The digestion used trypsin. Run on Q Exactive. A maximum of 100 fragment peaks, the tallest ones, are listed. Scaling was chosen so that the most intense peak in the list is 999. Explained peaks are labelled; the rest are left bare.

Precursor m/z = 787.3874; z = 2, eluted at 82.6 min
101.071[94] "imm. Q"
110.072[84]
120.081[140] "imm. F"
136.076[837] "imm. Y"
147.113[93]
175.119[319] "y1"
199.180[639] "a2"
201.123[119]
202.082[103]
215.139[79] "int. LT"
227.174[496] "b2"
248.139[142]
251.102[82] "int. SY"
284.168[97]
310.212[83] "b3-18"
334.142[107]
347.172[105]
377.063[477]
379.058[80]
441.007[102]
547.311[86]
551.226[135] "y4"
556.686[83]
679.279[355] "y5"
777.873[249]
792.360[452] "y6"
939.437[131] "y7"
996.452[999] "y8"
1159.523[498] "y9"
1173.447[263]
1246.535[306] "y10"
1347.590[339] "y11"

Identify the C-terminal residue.
R, that is, arginine.

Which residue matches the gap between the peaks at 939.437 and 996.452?
Subtraction gives 57.015, which matches the residue mass of glycine (G) (57.021).

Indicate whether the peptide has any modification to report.
Yes - carbamidomethylation on C10.

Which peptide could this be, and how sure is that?
LLTSYGFIQC(cam)SER (very high, 99%)